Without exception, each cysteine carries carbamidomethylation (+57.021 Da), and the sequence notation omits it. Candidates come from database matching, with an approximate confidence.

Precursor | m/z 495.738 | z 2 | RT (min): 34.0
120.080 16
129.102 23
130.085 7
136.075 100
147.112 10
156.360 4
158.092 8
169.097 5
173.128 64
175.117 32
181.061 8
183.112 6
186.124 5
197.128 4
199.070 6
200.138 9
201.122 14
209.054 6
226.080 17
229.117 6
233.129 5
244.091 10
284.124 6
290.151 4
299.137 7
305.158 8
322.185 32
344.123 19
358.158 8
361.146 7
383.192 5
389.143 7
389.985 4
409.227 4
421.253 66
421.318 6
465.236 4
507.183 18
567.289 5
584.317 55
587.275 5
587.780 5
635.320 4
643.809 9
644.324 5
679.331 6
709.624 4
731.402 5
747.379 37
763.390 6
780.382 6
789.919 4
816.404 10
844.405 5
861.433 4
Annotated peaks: 175.12 [y1+], 322.19 [y2+], 421.25 [y3+], 584.32 [y4+], 747.38 [y5+], 244.09 [b2+], 158.09 [y1-NH3+], 305.16 [y2-NH3+], 567.29 [y4-NH3+], 226.08 [b2-H2O+], 389.14 [b3-H2O+], 120.08 [Imm-F], 136.08 [Imm-Y]
Leading candidate: ENYYVFR [very high, 99%]
Monoisotopic mass: 989.4607 Da
Backbone bonds with an ion: 5 of 6
Measured neutral mass: 989.461 Da

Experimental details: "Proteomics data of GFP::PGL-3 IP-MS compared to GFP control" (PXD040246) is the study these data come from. The material is from Caenorhabditis elegans. Recorded for this sample: material: embryos; treatment: heat stress (26 °C); extract: GFP-Trap immunoprecipitation. The protein sample was treated with trypsin for digestion. Spectra were recorded on Orbitrap Exploris 480 using HCD fragmentation.